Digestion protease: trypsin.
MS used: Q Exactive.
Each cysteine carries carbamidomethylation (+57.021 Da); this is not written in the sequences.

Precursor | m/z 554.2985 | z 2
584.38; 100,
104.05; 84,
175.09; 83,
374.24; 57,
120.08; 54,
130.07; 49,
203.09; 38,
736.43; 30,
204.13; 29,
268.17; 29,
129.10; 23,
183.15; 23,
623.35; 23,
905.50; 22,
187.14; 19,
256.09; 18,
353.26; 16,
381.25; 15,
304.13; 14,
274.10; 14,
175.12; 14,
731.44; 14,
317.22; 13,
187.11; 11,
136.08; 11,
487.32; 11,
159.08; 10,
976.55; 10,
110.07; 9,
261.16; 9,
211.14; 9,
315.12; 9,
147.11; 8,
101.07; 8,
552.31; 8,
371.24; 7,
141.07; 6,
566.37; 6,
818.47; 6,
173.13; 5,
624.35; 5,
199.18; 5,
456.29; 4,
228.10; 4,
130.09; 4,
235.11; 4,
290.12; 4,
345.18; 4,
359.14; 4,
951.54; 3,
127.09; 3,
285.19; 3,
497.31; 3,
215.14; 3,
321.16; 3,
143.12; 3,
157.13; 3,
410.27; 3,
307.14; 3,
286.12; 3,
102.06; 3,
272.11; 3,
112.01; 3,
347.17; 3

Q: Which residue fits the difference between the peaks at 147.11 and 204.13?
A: gap=57.02; residue=glycine (G); residue mass=57.02

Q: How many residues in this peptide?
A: Residues: 11.

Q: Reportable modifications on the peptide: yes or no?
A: No, none.

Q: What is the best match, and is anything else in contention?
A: {"MASSFPIGLGK": 0.99}

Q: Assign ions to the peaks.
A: 584.38: y6 | 104.05: immonium M | 175.09: a2 | 374.24: y4 | 120.08: immonium F | 203.09: b2 | 204.13: y2 | 268.17: int. PIG | 129.10: y1-H2O | 183.15: int. PI-CO | 905.50: y9 | 381.25: int. PIGL | 731.44: y7 | 317.22: y3 | 187.11: y2-NH3 | 487.32: y5 | 976.55: y10 | 211.14: int. PI | 147.11: y1 | 818.47: y8 | 130.09: y1-NH3 | 235.11: int. SF | 290.12: b3 | 359.14: b4-H2O | 272.11: b3-H2O
Likely interfering peptide: ASDVLATLYR, 2+, precursor 554.81. Ions: 159.08: b2 | 175.12: y1 | 274.10: b3 | 552.31: y4 | 623.35: y5 | 736.43: y6